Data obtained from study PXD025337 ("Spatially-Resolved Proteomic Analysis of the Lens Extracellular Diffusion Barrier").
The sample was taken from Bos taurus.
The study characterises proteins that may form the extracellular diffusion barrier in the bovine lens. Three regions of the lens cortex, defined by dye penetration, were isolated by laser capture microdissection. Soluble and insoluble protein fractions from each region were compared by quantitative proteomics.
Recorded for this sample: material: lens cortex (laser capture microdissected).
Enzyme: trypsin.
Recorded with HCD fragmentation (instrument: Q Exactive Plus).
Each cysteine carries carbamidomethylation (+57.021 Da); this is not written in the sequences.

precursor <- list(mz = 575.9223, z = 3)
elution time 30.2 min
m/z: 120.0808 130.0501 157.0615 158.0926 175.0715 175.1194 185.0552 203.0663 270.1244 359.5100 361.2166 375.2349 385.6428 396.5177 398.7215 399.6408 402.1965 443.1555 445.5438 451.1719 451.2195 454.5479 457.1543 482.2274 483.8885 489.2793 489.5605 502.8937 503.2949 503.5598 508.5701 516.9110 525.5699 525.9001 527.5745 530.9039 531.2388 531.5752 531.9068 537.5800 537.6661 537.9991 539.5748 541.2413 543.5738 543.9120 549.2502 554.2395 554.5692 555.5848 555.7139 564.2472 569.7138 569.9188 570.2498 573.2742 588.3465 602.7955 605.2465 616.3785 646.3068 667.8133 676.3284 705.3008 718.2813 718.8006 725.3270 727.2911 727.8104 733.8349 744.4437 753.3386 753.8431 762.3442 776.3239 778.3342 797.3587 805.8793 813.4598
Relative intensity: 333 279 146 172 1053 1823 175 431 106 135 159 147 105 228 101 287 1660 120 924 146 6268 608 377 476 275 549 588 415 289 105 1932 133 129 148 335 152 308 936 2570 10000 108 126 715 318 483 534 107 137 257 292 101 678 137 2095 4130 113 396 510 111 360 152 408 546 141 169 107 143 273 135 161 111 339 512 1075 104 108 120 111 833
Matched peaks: nothing assigned
Peptide: no confident match
Measured neutral mass: 1724.745 Da